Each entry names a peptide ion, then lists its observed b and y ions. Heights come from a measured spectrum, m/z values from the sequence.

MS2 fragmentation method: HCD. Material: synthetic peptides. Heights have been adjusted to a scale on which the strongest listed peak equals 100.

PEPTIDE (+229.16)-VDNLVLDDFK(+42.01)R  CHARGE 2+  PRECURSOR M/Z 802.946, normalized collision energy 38
175.119 55 y1
329.239 30 b1
345.224 6 y2
444.266 70 b2
492.293 100 y3
558.308 33 b3
607.320 74 y4
671.393 44 b4
722.347 8 y5
770.461 39 b5
835.431 12 y6
883.545 11 b6
934.499 11 y7
998.572 22 b7
1047.583 6 y8
1113.599 26 b8
1161.626 25 y9
1260.667 7 b9
1276.653 16 y10
1430.773 5 b10

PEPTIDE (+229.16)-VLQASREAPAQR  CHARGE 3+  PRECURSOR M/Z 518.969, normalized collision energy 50
175.119 100 y1
236.137 4 y4^2
303.178 7 y2
329.239 70 b1
374.215 10 y3
442.323 50 b2
442.779 16 b6^2
471.267 32 y4
507.301 18 b7^2
542.305 24 y5
542.819 8 b8^2
570.381 38 b3
613.834 2 y11^2
641.418 15 b4
671.347 10 y6
728.450 10 b5

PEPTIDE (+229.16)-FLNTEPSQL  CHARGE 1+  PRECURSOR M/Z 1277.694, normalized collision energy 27
377.239 7 b1
444.245 11 y4
490.323 11 b2
573.288 1 y5
604.366 13 b3
705.413 13 b4
834.456 100 b5
901.463 2 y8
931.509 4 b6
1018.541 6 b7
1146.599 15 b8

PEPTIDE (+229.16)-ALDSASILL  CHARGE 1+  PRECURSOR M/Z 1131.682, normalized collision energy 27
301.207 9 b1
414.291 15 b2
529.318 60 b3
616.350 16 b4
687.387 36 b5
774.419 59 b6
831.482 1 y8
887.504 99 b7
1000.588 100 b8

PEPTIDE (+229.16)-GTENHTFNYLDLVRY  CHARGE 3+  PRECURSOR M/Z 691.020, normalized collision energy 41
182.081 2 y1
287.192 4 b1
338.182 6 y2
384.696 24 b5^2
388.239 6 b2
435.219 12 b6^2
437.251 4 y3
508.754 2 b7^2
517.282 30 b3
550.335 31 y4
565.775 5 b8^2
631.325 100 b4
647.307 1 b9^2
665.362 9 y5
768.384 5 b5
778.446 11 y6
941.509 5 y7
1055.552 9 y8
1202.620 8 y9
1303.668 3 y10

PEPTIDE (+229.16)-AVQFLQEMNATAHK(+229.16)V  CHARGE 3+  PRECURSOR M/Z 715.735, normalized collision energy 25
306.705 37 y3^2
342.224 21 y4^2
392.748 25 y5^2
400.276 11 b2
428.266 21 y6^2
475.344 43 y2
485.288 16 y7^2
528.334 11 b3
550.808 29 y8^2
612.403 100 y3
615.329 16 y9^2
675.403 36 b4
683.440 52 y4
784.488 61 y5
788.487 46 b5
835.930 39 b13^2
855.525 20 y6
916.545 23 b6
969.568 27 y7
1045.588 27 b7
1100.608 9 y8
1176.628 16 b8
1290.671 11 b9

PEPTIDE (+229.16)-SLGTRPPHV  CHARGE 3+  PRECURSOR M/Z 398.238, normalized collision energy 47
118.086 11 y1
255.145 31 y2
317.202 100 b1
352.198 10 y3
372.732 69 b5^2
421.258 25 b6^2
430.286 38 b2
449.251 7 y4
487.308 53 b3
588.355 26 b4
763.421 4 y7

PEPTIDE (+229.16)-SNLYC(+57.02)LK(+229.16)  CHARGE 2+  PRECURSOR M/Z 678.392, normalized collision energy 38
317.202 45 b1
376.276 100 y1
431.245 84 b2
489.360 47 y2
544.329 78 b3
649.390 79 y3
707.393 68 b4
812.454 70 y4
867.423 51 b5
925.538 19 y5
980.507 22 b6
1039.581 19 y6

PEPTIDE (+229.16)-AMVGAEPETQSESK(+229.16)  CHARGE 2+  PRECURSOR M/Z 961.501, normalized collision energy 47
301.207 100 b1
376.276 10 y1
432.248 54 b2
463.308 11 y2
531.316 14 b3
588.338 23 b4
592.350 2 y3
659.375 9 b5
679.382 4 y4
788.417 4 b6
908.489 1 y6

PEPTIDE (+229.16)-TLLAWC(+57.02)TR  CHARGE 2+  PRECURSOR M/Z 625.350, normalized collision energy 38
175.119 55 y1
276.167 14 y2
331.218 46 b1
436.197 9 y3
444.302 39 b2
557.386 59 b3
622.277 16 y4
628.423 100 b4
693.314 27 y5
806.398 29 y6
814.502 23 b5
919.482 32 y7
974.533 10 b6

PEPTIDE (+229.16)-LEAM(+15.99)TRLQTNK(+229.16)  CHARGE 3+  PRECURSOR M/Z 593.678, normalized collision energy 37
343.254 31 b1
376.276 29 y1
472.297 40 b2
474.263 5 b6^2
490.319 31 y2
494.809 100 y6^2
543.334 33 b3
545.333 29 y7^2
591.366 60 y3
594.834 7 b8^2
654.369 9 y9^2
690.369 14 b4
718.890 5 y10^2
719.425 31 y4
791.417 3 b5
832.509 24 y5
1403.751 16 b10

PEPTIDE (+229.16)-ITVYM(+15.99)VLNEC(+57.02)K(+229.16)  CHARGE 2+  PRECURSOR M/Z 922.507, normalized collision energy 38
343.254 90 b1
376.276 42 y1
444.302 100 b2
536.306 57 y2
543.370 77 b3
665.349 28 y3
706.434 55 b4
779.392 49 y4
853.469 13 b5
892.476 41 y5
952.538 7 b6
991.544 23 y6
1065.622 3 b7
1138.580 2 y7
1179.665 2 b8
1301.643 3 y8
1308.707 2 b9
1501.759 2 y10

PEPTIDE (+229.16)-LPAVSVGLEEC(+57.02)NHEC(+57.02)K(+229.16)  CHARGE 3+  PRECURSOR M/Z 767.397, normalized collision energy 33
343.254 100 b1
376.276 22 y1
401.708 31 y4^2
440.307 2 b2
458.729 12 y5^2
511.344 10 b3
536.306 44 y2
538.744 18 y6^2
603.266 16 y7^2
610.413 19 b4
665.349 44 y3
667.787 8 y8^2
697.445 20 b5
724.329 5 y9^2
752.840 17 y10^2
802.408 23 y4
818.422 7 b13^2
845.890 12 y12^2
853.534 21 b7
882.943 7 b14^2
895.424 4 y13^2
916.451 9 y5
930.943 2 y14^2
962.958 2 b15^2
966.619 7 b8
979.469 36 y15^2
1076.481 8 y6
1095.661 7 b9
1205.524 6 y7
1224.704 5 b10
1334.567 5 y8
1384.734 2 b11
1447.651 1 y9
1498.777 3 b12
1504.672 4 y10